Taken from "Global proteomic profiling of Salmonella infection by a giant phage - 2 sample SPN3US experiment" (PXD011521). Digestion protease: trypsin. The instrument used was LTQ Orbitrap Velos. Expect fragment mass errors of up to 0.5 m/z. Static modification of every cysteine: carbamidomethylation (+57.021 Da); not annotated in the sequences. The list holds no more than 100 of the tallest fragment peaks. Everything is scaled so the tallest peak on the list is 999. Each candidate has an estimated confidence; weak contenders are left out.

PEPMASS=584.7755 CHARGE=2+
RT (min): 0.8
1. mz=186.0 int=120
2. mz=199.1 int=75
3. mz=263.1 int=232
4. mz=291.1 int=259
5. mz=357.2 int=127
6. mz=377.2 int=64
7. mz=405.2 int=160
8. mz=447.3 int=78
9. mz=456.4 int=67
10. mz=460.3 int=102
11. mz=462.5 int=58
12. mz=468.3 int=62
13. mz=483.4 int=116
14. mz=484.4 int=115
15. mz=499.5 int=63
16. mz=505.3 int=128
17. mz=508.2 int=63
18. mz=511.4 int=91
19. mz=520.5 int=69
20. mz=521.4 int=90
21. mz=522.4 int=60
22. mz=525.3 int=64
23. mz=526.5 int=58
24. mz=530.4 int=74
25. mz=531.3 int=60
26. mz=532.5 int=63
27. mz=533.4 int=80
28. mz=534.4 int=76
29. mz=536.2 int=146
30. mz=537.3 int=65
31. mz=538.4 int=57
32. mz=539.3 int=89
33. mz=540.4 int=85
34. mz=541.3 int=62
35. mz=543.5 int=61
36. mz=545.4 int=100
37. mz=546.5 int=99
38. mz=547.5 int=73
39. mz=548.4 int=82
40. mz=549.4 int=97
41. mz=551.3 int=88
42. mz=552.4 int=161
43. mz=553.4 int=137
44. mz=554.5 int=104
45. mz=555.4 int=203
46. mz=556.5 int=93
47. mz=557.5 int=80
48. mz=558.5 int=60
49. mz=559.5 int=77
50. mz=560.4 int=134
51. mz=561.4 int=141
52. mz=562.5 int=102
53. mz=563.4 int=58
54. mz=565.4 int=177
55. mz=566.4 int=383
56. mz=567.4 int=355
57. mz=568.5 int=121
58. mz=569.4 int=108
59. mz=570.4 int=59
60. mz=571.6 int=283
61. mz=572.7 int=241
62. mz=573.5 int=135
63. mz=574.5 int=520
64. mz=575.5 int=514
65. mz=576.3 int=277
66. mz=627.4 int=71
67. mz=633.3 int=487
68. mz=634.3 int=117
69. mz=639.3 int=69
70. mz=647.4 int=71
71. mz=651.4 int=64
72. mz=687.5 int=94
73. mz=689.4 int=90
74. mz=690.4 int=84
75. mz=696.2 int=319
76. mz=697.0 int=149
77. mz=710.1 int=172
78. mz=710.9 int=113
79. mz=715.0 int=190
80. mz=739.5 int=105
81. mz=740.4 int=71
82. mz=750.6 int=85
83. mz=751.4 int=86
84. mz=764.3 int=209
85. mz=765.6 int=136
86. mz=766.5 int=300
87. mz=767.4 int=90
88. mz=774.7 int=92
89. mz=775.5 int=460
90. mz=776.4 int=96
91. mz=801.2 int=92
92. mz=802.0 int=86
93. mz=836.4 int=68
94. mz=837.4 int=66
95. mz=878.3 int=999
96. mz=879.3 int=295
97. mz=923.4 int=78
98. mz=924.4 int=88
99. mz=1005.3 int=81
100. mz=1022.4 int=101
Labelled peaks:
- y4, 505.3
- y6 +GA, 633.3
- y7 +M, 764.3
- y8 +N, 878.3
- y9++ +E(me), 511.4
- b2 +FE(me), 291.1
- b3 +N, 405.2
- b4 +M, 536.2
- b8, 923.4
- b9 +V, 1022.4
- a2, 263.1
- a4, 508.2
- b4 13C, 537.3
- y6 13C, 634.3
- y8 13C, 879.3
Best match: FE(me)NMGAQMVK, probability 90%
Calculated mass: 1167.5417 Da
Share of listed intensity explained: 24%
Cleavages seen: 7 of 9
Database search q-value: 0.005
Precursor neutral mass: 1167.536 Da
Order not shown by the fragments: G5-A6, Q7-M8